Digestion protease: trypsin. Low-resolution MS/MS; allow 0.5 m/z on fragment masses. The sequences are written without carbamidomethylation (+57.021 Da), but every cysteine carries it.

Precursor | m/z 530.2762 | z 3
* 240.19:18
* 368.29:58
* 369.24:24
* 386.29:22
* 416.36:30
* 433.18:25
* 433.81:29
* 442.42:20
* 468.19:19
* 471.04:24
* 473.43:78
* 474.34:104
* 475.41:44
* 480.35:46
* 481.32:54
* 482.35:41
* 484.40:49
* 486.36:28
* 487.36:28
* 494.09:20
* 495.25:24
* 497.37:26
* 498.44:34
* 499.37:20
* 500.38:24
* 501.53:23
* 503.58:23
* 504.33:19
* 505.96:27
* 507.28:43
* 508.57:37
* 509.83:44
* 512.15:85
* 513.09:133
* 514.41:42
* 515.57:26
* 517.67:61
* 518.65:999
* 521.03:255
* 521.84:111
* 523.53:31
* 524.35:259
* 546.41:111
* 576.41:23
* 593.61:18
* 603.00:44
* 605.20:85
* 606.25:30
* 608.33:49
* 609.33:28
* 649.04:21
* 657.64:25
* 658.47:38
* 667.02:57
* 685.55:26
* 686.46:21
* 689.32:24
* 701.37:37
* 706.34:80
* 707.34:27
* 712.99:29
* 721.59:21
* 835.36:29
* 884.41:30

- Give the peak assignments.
  - 474.34: y4
- 605.20: y5
- 706.34: y6
- 835.36: y7
- 546.41: y9^2
- 524.35: precursor-H2O^3
- 475.41: y4 M+1
- 606.25: y5 M+1
- 707.34: y6 M+1

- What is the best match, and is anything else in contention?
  {"QQQLKQETMAQQK": "near certain"}

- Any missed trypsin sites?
  1, C-terminal to K5.

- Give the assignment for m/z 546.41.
  That's y9^2 at m/z 546.41, in other words the last 9 residues (KQETMAQQK), charge 2+.

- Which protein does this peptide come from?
  Intersectin-1 (A0A8W8J4F6), residues 625 to 637 (other genes whose proteins hold it: 3).

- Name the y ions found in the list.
  y4, y5, y6, y7 and y9.